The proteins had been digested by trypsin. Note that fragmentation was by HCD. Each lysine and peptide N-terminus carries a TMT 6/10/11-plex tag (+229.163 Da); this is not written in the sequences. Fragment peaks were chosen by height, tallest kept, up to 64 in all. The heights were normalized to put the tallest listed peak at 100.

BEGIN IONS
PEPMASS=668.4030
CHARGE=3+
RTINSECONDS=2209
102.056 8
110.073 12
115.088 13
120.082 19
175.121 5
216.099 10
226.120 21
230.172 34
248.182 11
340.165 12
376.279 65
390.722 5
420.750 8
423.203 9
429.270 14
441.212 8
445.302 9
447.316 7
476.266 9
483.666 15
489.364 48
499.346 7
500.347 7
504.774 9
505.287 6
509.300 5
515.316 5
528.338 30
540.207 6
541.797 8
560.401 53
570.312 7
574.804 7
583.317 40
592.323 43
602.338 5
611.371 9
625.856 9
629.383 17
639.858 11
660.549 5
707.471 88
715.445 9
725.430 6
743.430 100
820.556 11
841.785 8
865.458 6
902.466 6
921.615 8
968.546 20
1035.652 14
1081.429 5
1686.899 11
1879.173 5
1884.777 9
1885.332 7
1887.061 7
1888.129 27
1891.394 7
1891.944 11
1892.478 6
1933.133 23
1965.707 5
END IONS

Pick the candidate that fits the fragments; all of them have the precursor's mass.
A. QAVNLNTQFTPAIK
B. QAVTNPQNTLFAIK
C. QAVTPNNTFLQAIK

QAVTNPQNTLFAIK, choice B. Matched b and y fragment ions: 5 for A, 11 for B and 6 for C.

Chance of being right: 99%
Explained peaks: y1 +K = 376.279 | y2 +I = 489.364 | y3 +A = 560.401 | y4 +F = 707.471 | y5 +L = 820.556 | y7 +NT = 1035.652 | b2 +QA = 429.270 | b3 +V = 528.338 | b4 +T = 629.383 | b5 +N = 743.430 | b7 +PQ = 968.546 | b4-H2O = 611.371 | a3 = 500.347 | int(TN) = 216.099 | int(PQ) = 226.120 | int(NPQ) = 340.165 | int(TNPQ) = 441.212 | imm. F = 120.082 | tag ion = 230.172